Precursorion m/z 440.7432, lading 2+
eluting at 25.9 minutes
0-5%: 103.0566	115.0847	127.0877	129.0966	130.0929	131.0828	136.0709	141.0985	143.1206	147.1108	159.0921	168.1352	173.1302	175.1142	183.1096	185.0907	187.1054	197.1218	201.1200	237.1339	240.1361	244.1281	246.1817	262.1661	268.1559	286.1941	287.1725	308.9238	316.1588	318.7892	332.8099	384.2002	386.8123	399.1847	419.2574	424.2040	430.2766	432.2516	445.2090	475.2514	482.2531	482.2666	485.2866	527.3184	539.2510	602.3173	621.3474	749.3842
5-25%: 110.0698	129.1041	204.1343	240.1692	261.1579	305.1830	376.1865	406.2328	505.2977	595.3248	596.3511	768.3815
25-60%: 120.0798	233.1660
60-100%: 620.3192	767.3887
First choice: IFDVTTGK (prob. 99%)
Error: +1.9 ppm
Intensity explained: 69%
Stretches of unproven order: none
Ion assignments: 620.3192 is y6+, 767.3887 is y7+, 233.1660 is a2+, 120.0798 is immonium F, 406.2328 is y4+, 305.1830 is y3+, 505.2977 is y5+, 261.1579 is b2+, 376.1865 is b3+, 204.1343 is y2+, 147.1108 is y1+, 187.1054 is y2-NH3+, 749.3842 is y7-H2O+, 602.3173 is y6-H2O+, 287.1725 is y3-H2O+, 384.2002 is y7++, 475.2514 is b4+

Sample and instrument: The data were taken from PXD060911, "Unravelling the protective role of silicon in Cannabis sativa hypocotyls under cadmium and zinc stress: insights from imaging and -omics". The sample was taken from Cannabis sativa. The sample: material: hypocotyl; treatment: cadmium + silicon. Proteins were cut into peptides with trypsin. The spectra come from TripleTOF 6600, and fragmentation was by CID.